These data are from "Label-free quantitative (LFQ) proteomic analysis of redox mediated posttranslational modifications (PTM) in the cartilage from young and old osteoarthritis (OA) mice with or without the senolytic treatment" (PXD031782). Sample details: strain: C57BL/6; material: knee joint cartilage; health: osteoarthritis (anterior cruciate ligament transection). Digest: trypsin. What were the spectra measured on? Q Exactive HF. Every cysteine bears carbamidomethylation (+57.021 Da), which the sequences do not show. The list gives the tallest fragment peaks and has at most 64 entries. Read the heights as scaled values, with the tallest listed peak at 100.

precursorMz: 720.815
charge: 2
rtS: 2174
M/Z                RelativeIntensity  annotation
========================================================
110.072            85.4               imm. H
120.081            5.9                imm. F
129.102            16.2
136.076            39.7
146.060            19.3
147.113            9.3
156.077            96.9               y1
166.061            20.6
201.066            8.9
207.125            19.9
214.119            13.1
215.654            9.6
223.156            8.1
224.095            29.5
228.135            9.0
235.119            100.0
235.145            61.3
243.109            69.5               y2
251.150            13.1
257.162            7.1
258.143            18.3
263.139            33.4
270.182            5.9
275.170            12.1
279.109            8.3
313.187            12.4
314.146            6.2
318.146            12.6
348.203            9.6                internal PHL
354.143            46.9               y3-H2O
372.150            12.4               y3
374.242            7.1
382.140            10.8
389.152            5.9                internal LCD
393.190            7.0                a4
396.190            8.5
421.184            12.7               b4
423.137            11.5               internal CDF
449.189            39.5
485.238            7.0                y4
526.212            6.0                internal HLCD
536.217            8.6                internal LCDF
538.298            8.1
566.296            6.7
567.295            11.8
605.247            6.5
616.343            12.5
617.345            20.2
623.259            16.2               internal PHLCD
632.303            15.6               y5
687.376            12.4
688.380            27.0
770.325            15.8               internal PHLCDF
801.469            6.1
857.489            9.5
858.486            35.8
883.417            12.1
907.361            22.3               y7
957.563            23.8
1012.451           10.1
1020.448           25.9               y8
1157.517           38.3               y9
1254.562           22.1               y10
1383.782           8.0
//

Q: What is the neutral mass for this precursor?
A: Applying (m/z − 1.00728) × 2 yields 1439.615 Da.

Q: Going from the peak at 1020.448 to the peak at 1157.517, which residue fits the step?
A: Gap 137.069: histidine (H), residue mass 137.059.

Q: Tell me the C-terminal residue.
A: Histidine, symbol H.

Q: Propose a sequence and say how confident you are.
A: ADPHLCDFLESH
How sure: 99%
Close rivals: -

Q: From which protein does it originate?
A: Ferritin (Ftl2, Q3ULW5), residues 122 to 133; number of other genes with the same peptide: 4.